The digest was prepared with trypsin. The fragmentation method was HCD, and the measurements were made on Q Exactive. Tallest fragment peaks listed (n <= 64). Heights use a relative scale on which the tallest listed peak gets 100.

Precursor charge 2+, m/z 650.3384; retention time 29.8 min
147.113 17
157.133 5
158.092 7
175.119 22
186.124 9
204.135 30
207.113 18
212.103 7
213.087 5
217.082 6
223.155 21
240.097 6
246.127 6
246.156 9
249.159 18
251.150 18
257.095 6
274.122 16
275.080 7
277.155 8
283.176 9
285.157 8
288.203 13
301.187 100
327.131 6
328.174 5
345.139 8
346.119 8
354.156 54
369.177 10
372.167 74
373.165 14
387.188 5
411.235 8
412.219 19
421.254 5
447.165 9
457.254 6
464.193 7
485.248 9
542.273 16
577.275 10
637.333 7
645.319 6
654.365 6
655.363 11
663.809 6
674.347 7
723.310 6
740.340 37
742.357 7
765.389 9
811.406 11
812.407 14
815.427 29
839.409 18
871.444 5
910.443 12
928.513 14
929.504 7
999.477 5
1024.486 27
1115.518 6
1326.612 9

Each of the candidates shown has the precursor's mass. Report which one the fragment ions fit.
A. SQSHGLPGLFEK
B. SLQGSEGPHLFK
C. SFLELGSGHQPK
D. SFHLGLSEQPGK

(D)

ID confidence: 99%
Ions assigned:
147.113 y1
186.124 y2-18
204.135 y2
207.113 a2
217.082 int. SE
223.155 int. HL-28
251.150 int. HL
283.176 y3-18
301.187 y3
327.131 int. SEQ-18
345.139 int. SEQ
354.156 b3-18
372.167 b3
387.188 int. GLSE
411.235 y4-18
412.219 y4-17
421.254 int. HLGL
457.254 a4
485.248 b4
542.273 b5
645.319 y6
655.363 b6
815.427 y8
871.444 b8
928.513 y9
999.477 b9